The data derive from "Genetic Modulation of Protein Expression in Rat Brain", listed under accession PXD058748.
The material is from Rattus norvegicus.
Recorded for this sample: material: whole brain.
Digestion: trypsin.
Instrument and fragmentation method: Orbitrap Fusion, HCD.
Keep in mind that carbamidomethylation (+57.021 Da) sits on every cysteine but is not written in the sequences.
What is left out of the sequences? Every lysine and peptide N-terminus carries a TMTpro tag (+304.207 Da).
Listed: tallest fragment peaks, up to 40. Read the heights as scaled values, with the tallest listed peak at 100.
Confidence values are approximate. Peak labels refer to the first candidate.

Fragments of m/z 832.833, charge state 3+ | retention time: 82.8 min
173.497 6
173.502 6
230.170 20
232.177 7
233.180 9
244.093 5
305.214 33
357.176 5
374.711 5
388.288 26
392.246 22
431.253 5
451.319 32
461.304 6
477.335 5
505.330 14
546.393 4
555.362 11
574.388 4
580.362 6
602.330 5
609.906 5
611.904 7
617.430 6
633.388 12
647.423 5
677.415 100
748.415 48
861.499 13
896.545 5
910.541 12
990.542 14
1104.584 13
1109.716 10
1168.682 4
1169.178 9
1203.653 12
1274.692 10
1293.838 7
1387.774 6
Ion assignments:
451.319,y1+
580.362,y2+
677.415,y3+
1109.716,y4+
555.362,y4++
611.904,y5++
1293.838,y6+
647.423,y6++
392.246,b1+
505.330,b2+
633.388,b3+
748.415,b4+
861.499,b5+
990.542,b6+
1104.584,b7+
1203.653,b8+
1274.692,b9+
1387.774,b10+
910.541,b11++
477.335,a2+
244.093,int QD
357.176,int IQD
546.393,int LK
617.430,int ALK
305.214,intact tag
Proposed peptide: SIQDIENVALKPEK
Chance of being right: 99%
Alternatives: none in contention
Modified residues: only the fixed ones; Chemical formula: C93[13C]21H193N21[15N]6O33; Theoretical neutral mass: 2495.4781 Da; Intensity explained: 77%; Bonds covered: 13 of 13; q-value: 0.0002; From protein: Calcitonin gene-related peptide type 1 receptor (Calcrl, Q63118); Residues: 445-458; Organism: Rattus norvegicus